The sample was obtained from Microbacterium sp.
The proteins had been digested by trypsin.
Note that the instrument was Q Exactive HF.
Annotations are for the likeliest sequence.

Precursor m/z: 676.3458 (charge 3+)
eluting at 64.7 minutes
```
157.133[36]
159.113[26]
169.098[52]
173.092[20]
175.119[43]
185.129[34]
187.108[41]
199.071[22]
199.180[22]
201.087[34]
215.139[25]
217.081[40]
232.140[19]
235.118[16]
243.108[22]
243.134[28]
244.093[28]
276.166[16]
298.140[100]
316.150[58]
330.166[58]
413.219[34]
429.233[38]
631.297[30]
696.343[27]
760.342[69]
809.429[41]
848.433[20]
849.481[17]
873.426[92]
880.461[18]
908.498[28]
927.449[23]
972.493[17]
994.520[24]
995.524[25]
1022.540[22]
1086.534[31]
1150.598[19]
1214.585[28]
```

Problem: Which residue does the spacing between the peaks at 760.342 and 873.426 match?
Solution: The gap comes to 113.084. The residue that fits is leucine or isoleucine (L/I), residue mass 113.084.

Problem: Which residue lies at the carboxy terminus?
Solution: Arginine, symbol R.

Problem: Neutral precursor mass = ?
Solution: It is 2026.016 Da, since (m/z − 1.00728) × 3 gives that value.

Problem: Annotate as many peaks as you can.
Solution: y1 175.12, y2 276.17, y3 413.22, y5 631.30, y6 760.34, y7 873.43, y8 972.49, y9 1086.53, y11 1214.59, b2 187.11, b3 316.15, b4 429.23, y6-CH4SO 696.34, y7-CH4SO 809.43, y8-CH4SO 908.50, y9-CH4SO 1022.54, y11-CH4SO 1150.60, b2-H2O 169.10, b3-H2O 298.14, a2 159.11, internal IA-CO 157.13, internal AE-CO 173.09, internal IA 185.13, internal SE-H2O 199.07, internal AE 201.09, internal EL-CO 215.14, internal SE 217.08, internal GAN 243.11, internal EL 243.13, internal SEL 330.17

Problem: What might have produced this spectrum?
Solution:
1) VSELIAEAGANVIEAM[+15.9949]HTR (99%)

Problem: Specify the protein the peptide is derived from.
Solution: Threonine ammonia-lyase (ilvA, A0ACD4B3C6, Microbacterium maritypicum), residues 348 to 366; number of other genes with the same peptide: 1.

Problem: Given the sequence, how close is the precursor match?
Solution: The error is +0.1 ppm relative to the theoretical m/z of 676.3457.

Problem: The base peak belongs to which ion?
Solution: The peak at m/z 298.140 belongs to b3-H2O, i.e. the first 3 residues (VSE), charge 1+ after loss of water.

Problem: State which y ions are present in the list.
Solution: y1, y2, y3, y5, y6, y7, y8, y9 and y11.